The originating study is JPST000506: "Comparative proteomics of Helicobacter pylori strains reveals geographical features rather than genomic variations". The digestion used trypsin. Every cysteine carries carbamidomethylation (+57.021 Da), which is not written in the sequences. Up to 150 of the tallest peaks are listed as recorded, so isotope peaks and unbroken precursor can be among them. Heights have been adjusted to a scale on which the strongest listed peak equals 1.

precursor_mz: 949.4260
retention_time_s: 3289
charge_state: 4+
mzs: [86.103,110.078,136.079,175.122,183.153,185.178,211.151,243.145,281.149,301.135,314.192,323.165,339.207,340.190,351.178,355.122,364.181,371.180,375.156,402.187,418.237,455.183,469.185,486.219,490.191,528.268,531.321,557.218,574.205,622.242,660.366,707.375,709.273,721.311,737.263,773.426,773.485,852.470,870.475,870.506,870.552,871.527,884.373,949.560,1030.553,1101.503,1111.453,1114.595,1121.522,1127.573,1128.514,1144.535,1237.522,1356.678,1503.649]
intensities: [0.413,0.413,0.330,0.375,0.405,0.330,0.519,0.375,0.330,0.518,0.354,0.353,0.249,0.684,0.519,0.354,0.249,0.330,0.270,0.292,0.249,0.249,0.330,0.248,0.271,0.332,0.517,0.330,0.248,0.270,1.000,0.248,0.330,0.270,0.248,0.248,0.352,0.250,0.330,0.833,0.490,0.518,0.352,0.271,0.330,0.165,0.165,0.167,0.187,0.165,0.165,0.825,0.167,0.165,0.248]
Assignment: TTDMMNMCMFDGYTHYLNLVLVNCPIELSGVR
Conf.: 85%
Chemical formula: C163H256N42O50S6; Intensity explained: 31%; Bond coverage: 9 of 31; Protein match: Urease accessory protein UreD (RGC53_04635, A0AAW8XFI4); Residues: 182-213
Ion assignments:
* 175.122 = y1
* 314.192 = y3-NH3
* 340.190 = int PIE
* 418.237 = y4
* 531.321 = y5
* 660.366 = y6
* 773.426 = y7
* 852.470 = y8-H2O
* 870.506 = y8
* 1030.553 = y9
* 1127.573 = y10-NH3
* 1144.535 = y10
* 1356.678 = y12